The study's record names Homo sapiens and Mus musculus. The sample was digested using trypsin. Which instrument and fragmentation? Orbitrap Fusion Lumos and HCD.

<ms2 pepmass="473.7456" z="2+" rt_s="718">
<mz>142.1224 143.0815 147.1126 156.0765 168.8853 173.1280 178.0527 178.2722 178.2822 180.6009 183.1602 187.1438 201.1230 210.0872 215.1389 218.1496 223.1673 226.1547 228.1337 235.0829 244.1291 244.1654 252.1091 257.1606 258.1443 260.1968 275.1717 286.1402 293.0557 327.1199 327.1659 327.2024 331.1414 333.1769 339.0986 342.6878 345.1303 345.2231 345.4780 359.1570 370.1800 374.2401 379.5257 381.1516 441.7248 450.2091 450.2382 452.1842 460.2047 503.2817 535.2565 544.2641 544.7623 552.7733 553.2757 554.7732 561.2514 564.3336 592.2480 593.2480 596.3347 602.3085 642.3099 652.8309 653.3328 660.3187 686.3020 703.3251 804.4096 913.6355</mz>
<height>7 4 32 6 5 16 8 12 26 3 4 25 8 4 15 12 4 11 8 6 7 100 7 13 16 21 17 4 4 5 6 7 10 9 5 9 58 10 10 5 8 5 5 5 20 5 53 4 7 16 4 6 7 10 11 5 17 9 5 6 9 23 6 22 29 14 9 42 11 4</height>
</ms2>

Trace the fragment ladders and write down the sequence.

Neutral precursor mass: 945.477 Da, from m/z 473.7456 at charge 2+.

y ladder, read from the C-terminal end, beginning with water plus a proton (19.018):
y1 147.1126: +128.0948 = K
y2 244.1654: +97.0528 = P
y ion 602.3085: +358.1431 = an open gap
y ion 804.4096: +202.1011 = perhaps T + T
Last y ion to MH+: 142.07 = perhaps A + A

b series read N-terminus first; origin at a proton (1.007):
b ion 143.0815: +142.0742 = perhaps A + A
b ion 244.1291: +101.0476 = T
b ion 460.2047: +216.0756 = maybe D + T, or E + S; order not shown
b ion 703.3251: +243.1204 = maybe D + K, or G + W, or R + S; order not shown
Last b ion to whole peptide (MH+, less water): 225.15 = maybe K + P; order not shown

b 244.1291 plus y 602.3085 differs from the neutral mass plus two protons by 101.05 = T
b 460.2047 plus y 602.3085 differs from the neutral mass plus two protons by 115.02 = D

Together the steps give {142.0742}TTD{243.1204}PK, with each open stretch written as its mass.

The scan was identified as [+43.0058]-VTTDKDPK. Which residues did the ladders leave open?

The gap of 142.0742 is [+43.0058]-V, calculated 142.074.
The gap of 243.1204 is KD, calculated 243.122.
Its calculated mass is 945.477 Da, and the precursor gives 945.477.

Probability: 90%
Fragment matches: 147.1126 y1 +K, 244.1654 y2 +P, 602.3085 y5 +DKD, 804.4096 y7 +TT, 143.0815 b1 +[+43.0058]-V, 244.1291 b2 +T, 460.2047 b4 +TD, 703.3251 b6 +KD, 226.1547 y2-H2O, 327.1659 b3-H2O, 286.1402 b5-NH3++, 686.3020 b6-NH3, 359.1570 internal DKD